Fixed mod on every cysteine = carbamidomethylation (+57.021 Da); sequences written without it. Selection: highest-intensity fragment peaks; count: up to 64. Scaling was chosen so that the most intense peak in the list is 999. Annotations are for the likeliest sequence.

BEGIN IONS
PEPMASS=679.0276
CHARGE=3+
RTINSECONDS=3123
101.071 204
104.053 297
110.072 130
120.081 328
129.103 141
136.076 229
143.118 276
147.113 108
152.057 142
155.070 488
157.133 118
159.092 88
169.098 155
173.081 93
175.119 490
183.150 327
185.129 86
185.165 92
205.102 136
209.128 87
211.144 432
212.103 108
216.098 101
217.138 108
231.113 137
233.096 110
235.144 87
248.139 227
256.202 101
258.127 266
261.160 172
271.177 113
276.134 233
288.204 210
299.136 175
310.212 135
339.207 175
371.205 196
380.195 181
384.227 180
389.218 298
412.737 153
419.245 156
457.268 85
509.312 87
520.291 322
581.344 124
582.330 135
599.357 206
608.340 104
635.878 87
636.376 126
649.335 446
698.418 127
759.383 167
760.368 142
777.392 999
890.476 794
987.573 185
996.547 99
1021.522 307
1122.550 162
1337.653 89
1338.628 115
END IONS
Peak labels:
a(1): 101.071
imm M: 104.053
imm F: 120.081
y(1): 175.119
int(LP-CO): 183.150
int(TM-CO): 205.102
int(LP): 211.144
int(SGA): 216.098
int(TM): 233.096
a(2): 248.139
b(2)-H2O: 258.127
int(FL): 261.160
y(2)-NH3: 271.177
b(2): 276.134
y(2): 288.204
int(PLV): 310.212
b(3)-H2O: 371.205
y(6)-H2O²⁺: 380.195
b(3): 389.218
y(3): 419.245
y(4): 520.291
b(5)-H2O: 581.344
b(5)-NH3: 582.330
b(5): 599.357
y(5): 649.335
b(6): 698.418
y(6)-H2O: 759.383
y(6)-NH3: 760.368
y(6): 777.392
y(7): 890.476
b(10)-H2O: 996.547
y(8): 1021.522
y(12): 1337.653
Ranking:
  QFLPLVSGATMIQETMLR 99%
Modifications: none
Precursor mass error: -1.6 ppm
Intensity explained: 66%
Measured neutral mass: 2034.061 Da
Stretches of unproven order: Q1-F2, P4-L5, S7-T10

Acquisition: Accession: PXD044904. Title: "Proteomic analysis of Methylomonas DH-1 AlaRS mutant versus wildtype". The material is from Methylomonas sp. Sample details: strain: DH-1; material: cells; medium: nitrate mineral salts medium with 20% methane. Protease: trypsin. The fragmentation method was HCD, and the measurements were made on Q Exactive Plus.